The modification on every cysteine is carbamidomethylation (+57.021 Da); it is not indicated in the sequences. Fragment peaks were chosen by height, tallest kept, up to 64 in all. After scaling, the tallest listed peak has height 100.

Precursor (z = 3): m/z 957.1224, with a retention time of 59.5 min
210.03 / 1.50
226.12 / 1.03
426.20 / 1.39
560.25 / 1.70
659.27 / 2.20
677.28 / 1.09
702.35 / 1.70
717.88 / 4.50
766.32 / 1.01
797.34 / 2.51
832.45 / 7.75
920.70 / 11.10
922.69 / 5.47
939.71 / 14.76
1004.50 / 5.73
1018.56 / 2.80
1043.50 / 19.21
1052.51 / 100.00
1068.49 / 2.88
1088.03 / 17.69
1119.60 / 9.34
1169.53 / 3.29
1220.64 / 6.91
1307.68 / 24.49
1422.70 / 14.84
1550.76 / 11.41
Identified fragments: 832.45 -> y7 | 1018.56 -> y9 +SV | 1119.60 -> y10 +T | 1220.64 -> y11 +T | 1307.68 -> y12 +S | 1422.70 -> y13 +D | 1550.76 -> y14 +Q | 1052.51 -> y20 2+ | 1088.03 -> y21 2+ +A | 766.32 -> b9 | 1043.50 -> y20-H2O 2+ | 677.28 -> b8-H2O | 226.12 -> internal APG | 426.20 -> internal PGAAE
Suggested sequence: STSGSGFAAPGAAEQQDSTTSVSKEELAR - high
Theoretical neutral mass: 2868.3373 Da; Error: +2.8 ppm; Explained intensity: 79%; Bonds covered: 9 of 28; Source protein: Uncharacterized protein (CHLRE_09g386740v5, A0A2K3DCG6); Species: Chlamydomonas reinhardtii

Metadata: The analysed material came from Chlamydomonas reinhardtii. Cleavage enzyme: trypsin. Spectra were acquired on Q Exactive HF.